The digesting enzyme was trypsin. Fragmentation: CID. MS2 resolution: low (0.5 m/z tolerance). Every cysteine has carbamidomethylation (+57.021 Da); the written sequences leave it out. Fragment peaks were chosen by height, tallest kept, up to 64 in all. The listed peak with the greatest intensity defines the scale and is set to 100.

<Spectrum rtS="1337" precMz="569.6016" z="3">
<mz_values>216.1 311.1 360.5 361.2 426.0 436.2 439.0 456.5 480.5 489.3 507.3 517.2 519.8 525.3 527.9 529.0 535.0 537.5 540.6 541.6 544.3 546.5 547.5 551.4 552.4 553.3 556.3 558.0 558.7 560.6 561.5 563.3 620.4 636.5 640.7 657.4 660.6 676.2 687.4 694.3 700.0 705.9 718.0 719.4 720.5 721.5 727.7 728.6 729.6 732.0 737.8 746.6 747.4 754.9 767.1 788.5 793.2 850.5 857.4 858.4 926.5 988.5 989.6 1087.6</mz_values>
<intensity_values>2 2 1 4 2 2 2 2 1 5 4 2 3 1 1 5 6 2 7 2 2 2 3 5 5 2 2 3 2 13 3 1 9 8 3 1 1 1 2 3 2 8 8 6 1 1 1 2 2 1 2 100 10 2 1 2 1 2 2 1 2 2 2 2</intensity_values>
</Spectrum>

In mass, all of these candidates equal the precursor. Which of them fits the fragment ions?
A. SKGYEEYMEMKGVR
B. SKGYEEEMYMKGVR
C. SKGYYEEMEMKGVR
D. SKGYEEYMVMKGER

Option D, SKGYEEYMVMKGER. Matched b and y ions stand at 14 for A, 8 for B, 13 for C and 20 for D.

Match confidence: almost certain
Assigned peaks:
- y3 +GER, 361.2
- y4 +K, 489.3
- y5 +M, 620.4
- y6 +V, 719.4
- y7 +M, 850.5
- y7(2+), 426.0
- y8(2+) +Y, 507.3
- y10(2+) +EE, 636.5
- y11(2+) +Y, 718.0
- y12(2+) +G, 746.6
- b2 +SK, 216.1
- b6, 694.3
- y6 13C, 720.5